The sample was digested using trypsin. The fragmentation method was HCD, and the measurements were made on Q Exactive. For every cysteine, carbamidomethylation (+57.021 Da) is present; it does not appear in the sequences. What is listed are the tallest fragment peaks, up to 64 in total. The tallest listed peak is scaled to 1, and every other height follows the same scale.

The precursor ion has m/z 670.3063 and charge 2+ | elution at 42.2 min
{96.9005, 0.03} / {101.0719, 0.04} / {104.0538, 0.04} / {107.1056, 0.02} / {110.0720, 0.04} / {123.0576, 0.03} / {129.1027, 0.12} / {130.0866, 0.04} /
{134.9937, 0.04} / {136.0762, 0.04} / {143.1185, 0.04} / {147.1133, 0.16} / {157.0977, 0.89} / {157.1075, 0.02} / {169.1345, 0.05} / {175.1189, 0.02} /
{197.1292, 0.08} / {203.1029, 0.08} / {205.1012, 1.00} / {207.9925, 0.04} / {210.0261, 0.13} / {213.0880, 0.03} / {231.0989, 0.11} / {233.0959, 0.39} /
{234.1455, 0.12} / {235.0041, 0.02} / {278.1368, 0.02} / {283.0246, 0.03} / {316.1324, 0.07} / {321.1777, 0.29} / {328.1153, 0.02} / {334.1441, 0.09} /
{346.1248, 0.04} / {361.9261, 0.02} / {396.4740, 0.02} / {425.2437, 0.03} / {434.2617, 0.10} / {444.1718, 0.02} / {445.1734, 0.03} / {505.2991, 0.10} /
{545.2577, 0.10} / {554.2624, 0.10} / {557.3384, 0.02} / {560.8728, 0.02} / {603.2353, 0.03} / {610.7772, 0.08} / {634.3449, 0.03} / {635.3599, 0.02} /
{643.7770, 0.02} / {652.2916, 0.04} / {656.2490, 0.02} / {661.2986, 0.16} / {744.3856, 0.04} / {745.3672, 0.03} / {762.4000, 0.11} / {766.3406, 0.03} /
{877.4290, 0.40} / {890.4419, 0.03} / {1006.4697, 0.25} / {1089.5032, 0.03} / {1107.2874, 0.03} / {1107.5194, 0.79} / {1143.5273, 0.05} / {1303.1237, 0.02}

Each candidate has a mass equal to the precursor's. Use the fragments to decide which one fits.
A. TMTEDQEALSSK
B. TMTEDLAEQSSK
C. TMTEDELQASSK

A
Compare the matched b and y ions: 13 for A, 10 for B and 10 for C.

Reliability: 0.99
Interpreted peaks:
| m/z | ion |
|---|---|
| 205.10 | a2+ |
| 1107.52 | y10+ |
| 877.43 | y8+ |
| 233.10 | b2+ |
| 321.18 | y3+ |
| 1006.47 | y9+ |
| 147.11 | y1+ |
| 661.30 | precursor-H2O++ |
| 129.10 | y1-H2O+ |
| 234.15 | y2+ |
| 231.10 | int TE |
| 762.40 | y7+ |
| 545.26 | y10-H2O++ |
| 434.26 | y4+ |
| 505.30 | y5+ |
| 554.26 | y10++ |
| 334.14 | b3+ |
| 203.10 | int TE-CO |
| 610.78 | y11-H2O++ |
| 316.13 | b3-H2O+ |
| 101.07 | imm. Q |
| 104.05 | imm. M |
| 130.09 | y1-NH3+ |
| 744.39 | y7-H2O+ |
| 346.12 | int TED |
| 445.17 | b4-H2O+ |
| 213.09 | int TE-H2O |
| 634.34 | y6+ |
| 1089.50 | y10-H2O+ |
| 328.12 | int TED-H2O |
| 444.17 | int DQEA |